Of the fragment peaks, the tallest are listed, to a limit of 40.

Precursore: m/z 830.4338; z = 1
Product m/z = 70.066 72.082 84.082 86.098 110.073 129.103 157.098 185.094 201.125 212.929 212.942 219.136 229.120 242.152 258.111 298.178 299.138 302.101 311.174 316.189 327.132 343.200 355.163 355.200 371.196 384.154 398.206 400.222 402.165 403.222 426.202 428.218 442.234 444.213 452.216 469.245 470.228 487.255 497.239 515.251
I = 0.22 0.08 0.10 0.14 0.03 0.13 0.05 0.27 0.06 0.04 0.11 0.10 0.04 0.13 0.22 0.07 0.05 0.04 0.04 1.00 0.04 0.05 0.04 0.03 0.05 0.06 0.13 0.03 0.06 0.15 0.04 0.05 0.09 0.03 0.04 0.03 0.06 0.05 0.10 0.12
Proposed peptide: AADLGSPSL (very high, 99%)
Calculated monoisotopic mass: 829.4181 Da | Precursor error: +10.1 ppm | Intensity explained: 69% | From protein: E3 ubiquitin-protein ligase TRIP12 (TRIP12, Q14669) | Protein positions: 972-980 | Order not fixed by the main ion series: A1-D3, S8-L9
Ion assignments: imm P (70.066), imm L/I (86.098), internal-SP-CO (157.098), internal-SP (185.094), y_2-H2O (201.125), y_2 (219.136), internal-DL (229.120), b_3 (258.111), y_3-H2O (298.178), y_3 (316.189), a_4 (343.200), internal-LGSP (355.200), b_4 (371.196), a_5 (400.222), y_4 (403.222), b_5 (428.218), y_5-H2O (442.234), a_6 (487.255), b_6-H2O (497.239), b_6 (515.251)

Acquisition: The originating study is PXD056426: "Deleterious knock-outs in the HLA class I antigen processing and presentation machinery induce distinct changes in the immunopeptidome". The sample analysed here came from Homo sapiens. Conditions of this sample: strain: HAP1; material: cultured cells; extract: HLA class I immunopeptides (W6/32 immunoprecipitation). Protease treatment was omitted before the peptides were measured. Instrument: Q Exactive HF, HCD.